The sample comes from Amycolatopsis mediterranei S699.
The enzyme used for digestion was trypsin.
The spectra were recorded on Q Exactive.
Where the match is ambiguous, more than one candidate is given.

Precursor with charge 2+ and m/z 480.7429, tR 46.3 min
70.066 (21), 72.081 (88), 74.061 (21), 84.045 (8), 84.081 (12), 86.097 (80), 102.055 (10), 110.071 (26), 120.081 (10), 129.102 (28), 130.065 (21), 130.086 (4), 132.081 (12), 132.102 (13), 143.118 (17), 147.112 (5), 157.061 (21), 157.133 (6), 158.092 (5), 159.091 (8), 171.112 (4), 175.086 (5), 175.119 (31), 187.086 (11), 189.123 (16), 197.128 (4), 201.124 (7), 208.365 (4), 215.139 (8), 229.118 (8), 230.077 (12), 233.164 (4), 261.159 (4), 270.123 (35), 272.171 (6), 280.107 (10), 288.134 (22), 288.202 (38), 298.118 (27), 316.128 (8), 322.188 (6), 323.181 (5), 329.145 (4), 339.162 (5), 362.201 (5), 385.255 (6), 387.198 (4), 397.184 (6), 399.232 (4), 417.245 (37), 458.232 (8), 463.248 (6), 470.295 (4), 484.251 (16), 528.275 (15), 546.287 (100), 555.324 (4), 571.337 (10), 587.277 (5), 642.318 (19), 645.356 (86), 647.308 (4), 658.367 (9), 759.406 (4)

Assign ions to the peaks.
* 175.12 = y1
* 288.20 = y2
* 417.25 = y3
* 546.29 = y4
* 645.36 = y5
* 323.18 = y5++
* 316.13 = b2
* 158.09 = y1-NH3
* 399.23 = y3-H2O
* 528.28 = y4-H2O
* 298.12 = b2-H2O
* 397.18 = b3-H2O
* 102.06 = a1
* 288.13 = a2
* 387.20 = a3
* 201.12 = VE-CO internal
* 229.12 = VE internal
* 72.08 = V immonium
* 84.05 = E-H2O immonium
* 86.10 = L/I immonium
* 159.09 = W immonium

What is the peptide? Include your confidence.
  EWVEELR (firm, 99%)

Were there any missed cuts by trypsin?
Count: 0.

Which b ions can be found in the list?
b2.

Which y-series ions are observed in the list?
y1, y2, y3, y4 and y5.